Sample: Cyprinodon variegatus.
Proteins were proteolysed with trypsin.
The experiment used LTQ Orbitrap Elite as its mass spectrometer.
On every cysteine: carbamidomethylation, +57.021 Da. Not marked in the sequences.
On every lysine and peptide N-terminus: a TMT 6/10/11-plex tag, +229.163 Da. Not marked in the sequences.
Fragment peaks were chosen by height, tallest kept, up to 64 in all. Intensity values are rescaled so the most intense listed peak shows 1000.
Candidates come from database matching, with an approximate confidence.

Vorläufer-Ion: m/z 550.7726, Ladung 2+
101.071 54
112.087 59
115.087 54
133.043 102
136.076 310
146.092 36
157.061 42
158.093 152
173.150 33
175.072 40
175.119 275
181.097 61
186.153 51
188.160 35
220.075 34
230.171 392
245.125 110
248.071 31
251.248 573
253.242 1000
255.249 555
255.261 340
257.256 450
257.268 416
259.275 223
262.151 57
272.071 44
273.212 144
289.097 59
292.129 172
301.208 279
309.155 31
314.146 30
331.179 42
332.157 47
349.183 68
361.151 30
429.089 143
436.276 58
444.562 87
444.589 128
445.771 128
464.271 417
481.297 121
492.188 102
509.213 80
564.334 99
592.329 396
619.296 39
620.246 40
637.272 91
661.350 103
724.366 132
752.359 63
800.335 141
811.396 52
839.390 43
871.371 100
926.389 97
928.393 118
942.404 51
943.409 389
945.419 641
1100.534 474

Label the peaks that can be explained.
{"1100.534": "prec", "464.271": "b2", "592.329": "b3", "230.171": "cleaved tag", "136.076": "imm Y", "301.208": "b1", "175.119": "y1", "158.093": "y1-NH3", "273.212": "a1", "800.335": "y6", "724.366": "a4", "245.125": "y2-NH3", "492.188": "y4-NH3", "133.043": "imm C(cam)", "564.334": "a3", "637.272": "y5", "509.213": "y4", "349.183": "y3", "752.359": "b4", "112.087": "imm R-NH3", "436.276": "a2", "262.151": "y2", "101.071": "imm Q", "811.396": "a5", "332.157": "y3-NH3", "839.390": "b5", "620.246": "y5-NH3"}

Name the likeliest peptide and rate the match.
* AYQCSSR - 99%

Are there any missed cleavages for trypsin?
Zero.

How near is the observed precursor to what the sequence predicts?
The calculated m/z equals 550.7714; accordingly, the error equals +2.1 ppm.